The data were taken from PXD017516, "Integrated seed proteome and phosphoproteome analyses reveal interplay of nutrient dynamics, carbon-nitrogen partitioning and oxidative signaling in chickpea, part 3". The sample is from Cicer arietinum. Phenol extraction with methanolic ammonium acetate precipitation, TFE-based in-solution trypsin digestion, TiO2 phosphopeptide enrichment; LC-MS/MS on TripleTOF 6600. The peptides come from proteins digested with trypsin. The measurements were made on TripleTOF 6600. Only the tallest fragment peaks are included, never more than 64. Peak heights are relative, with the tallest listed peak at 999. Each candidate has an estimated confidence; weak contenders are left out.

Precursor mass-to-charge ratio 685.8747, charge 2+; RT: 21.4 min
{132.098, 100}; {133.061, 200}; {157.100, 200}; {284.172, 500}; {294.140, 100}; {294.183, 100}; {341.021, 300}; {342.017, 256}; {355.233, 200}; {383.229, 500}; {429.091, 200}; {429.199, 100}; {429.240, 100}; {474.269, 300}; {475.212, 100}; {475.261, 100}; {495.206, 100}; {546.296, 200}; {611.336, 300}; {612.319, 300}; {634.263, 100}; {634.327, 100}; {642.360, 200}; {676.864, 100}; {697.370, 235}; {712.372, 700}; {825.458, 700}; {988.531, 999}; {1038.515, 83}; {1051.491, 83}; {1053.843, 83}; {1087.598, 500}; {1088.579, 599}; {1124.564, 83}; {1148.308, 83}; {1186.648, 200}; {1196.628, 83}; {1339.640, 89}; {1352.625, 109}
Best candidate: SPVVYITHPTTR
Reliability: 99%
Modifications: none
Molecular formula: C62H99N17O18
Precursor mass error: -0.4 ppm
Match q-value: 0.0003
Neutral mass: 1369.735 Da
Residues whose order the peaks leave open: P9-T11
Explained peaks: 355.233 (a4), 383.229 (b4), 474.269 (y4), 546.296 (b5), 611.336 (y5), 642.360 (y11^2), 676.864 (precursor-18^2), 712.372 (y6), 825.458 (y7), 988.531 (y8), 1087.598 (y9), 1186.648 (y10), 1196.628 (b11)